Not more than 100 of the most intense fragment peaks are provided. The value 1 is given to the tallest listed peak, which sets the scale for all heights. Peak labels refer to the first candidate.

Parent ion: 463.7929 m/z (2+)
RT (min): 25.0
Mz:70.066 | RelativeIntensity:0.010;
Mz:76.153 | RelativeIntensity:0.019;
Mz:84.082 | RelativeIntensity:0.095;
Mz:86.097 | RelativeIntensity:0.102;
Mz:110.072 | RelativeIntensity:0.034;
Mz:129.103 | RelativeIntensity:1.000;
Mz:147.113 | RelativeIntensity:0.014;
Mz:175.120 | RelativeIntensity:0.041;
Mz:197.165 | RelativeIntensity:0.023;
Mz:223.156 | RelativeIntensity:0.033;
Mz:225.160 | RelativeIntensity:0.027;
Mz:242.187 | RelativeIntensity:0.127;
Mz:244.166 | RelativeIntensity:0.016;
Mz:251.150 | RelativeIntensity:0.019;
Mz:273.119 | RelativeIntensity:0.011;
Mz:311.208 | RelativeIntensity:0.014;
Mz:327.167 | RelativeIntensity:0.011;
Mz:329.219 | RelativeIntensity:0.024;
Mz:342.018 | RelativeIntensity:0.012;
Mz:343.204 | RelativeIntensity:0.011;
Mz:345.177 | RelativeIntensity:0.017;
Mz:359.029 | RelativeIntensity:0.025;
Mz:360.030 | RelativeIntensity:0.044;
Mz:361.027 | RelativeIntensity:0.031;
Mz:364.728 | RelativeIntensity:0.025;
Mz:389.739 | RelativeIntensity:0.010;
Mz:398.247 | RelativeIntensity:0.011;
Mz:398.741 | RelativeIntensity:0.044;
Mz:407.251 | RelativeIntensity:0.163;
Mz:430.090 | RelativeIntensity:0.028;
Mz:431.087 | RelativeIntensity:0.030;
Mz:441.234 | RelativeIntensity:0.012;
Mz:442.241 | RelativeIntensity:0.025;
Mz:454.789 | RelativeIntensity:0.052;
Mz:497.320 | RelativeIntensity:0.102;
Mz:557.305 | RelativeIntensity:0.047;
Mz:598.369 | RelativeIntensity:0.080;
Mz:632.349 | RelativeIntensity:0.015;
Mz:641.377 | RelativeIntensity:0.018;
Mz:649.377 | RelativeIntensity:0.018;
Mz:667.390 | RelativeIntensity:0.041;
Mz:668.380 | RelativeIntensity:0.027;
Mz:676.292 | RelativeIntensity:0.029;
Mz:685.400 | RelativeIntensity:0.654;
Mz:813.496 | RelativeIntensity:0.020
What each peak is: 70.066: imm(P), 84.082: imm(K-NH3), 86.097: imm(L/I), 129.103: y1-H2O, 147.113: y1, 225.160: b2-NH3, 242.187: b2, 244.166: y2, 311.208: b3-H2O, 329.219: b3, 343.204: y6++, 398.247: y7-H2O++, 398.741: y7-NH3++, 407.251: y7++, 442.241: int STPR, 454.789: precursor-H2O++, 497.320: y4, 598.369: y5, 667.390: y6-H2O, 668.380: y6-NH3, 685.400: y6, 813.496: y7
Candidates, best first: {"LKSTPRPK": "very high, 99%"}
Modified residues: none
Calculated monoisotopic mass: 925.5709 Da
Intensity explained: 83%
Source protein: Large ribosomal subunit protein uL1 (RPL10A, P62906)
Position in protein: 55-62
Taxon: Homo sapiens
Measured neutral mass: 925.571 Da
Order not fixed by the main ion series: P5-R6

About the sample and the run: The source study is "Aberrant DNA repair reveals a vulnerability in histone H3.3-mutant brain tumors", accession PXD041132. The sample was sourced from Homo sapiens. Sample details: strain: U2OS; material: cells (histone gel bands from total extract). Peptides were generated by digestion with trypsin. Fragmentation by HCD; spectra measured on Q Exactive HF.